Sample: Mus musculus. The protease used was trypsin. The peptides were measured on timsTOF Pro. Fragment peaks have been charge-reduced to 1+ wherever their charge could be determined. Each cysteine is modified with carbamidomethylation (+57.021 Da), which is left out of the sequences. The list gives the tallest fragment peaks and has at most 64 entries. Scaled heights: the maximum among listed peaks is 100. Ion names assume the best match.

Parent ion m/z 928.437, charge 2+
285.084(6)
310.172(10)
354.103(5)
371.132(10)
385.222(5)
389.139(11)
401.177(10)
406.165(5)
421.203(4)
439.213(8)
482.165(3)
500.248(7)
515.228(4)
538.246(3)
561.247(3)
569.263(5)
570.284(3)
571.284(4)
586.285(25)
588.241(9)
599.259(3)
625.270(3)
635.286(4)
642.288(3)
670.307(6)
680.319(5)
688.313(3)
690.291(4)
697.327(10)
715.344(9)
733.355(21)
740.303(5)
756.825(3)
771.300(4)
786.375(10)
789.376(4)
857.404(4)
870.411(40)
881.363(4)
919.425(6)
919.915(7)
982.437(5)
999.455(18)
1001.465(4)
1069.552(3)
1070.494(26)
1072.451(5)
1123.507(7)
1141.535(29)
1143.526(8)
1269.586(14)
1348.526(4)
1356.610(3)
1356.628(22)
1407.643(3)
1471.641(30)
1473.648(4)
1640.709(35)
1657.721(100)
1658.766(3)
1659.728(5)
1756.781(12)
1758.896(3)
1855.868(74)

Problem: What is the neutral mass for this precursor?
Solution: By the relation M = (m/z − 1.00728) × 2, M is 1854.859 Da.

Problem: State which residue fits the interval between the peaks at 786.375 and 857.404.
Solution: The residue mass of alanine (A) is 71.037, which matches the gap of 71.029.

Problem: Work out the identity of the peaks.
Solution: 1657.72 = y13, 1855.87 = precursor, 870.41 = y6, 1640.71 = y13-NH3, 1471.64 = y12, 1141.54 = y9, 1070.49 = y8, 586.29 = y4, 1356.63 = y11, 733.36 = y5, 999.46 = y7, 1269.59 = y10, 1756.78 = y14, 697.33 = b6-H2O, 786.38 = b7, 310.17 = y2, 715.34 = b6, 439.21 = y3, 500.25 = b4, 919.92 = precursor-NH3++, 1123.51 = b10, 919.43 = precursor-H2O++, 670.31 = y11-NH3++, 385.22 = b3, 982.44 = y7-NH3, 569.26 = b5-H2O, 421.20 = y3-H2O, 857.40 = b8, 561.25 = int EHFF

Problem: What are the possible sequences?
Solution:
#1 VVWDSQAAEHFFEYK - 99%

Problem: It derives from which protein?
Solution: Chitinase domain-containing protein 1 (Chid1, Q922Q9), residues 332 to 346.